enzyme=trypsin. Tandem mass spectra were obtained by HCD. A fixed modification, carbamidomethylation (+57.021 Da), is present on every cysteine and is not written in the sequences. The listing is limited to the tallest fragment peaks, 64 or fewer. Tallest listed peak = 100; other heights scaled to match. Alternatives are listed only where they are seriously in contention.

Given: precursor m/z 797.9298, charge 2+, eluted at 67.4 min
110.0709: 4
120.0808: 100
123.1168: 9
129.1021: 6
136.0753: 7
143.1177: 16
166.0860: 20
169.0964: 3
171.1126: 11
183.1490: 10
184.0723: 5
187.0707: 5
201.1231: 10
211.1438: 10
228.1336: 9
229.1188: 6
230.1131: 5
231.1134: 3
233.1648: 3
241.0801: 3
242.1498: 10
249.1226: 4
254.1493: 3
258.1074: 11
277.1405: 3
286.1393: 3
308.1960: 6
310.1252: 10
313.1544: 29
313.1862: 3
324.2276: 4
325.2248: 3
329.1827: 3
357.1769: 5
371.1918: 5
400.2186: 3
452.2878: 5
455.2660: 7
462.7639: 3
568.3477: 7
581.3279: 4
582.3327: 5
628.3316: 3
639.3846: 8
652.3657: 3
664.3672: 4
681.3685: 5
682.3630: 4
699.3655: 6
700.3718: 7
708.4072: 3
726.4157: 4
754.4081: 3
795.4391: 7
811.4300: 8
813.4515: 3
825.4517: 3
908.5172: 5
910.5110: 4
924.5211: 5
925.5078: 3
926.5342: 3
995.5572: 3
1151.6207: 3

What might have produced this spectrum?
AVGEPPLFLASSIFF 99%

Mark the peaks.
y1+ 166.0860 | y2+ 313.1544 | b2+ 171.1126 | b3+ 228.1336 | b4+ 357.1769 | b7+ 664.3672 | b8+ 811.4300 | b9+ 924.5211 | b10+ 995.5572 | b12-H2O+ 1151.6207 | a2+ 143.1177 | a4+ 329.1827 | PL-CO internal 183.1490 | GE internal 187.0707 | SI internal 201.1231 | PL internal 211.1438 | VGE internal 286.1393 | PPL internal 308.1960 | PPLF internal 455.2660 | PPLFL internal 568.3477 | PPLFLA internal 639.3846 | imm(F) 120.0808

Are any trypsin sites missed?
No site was missed.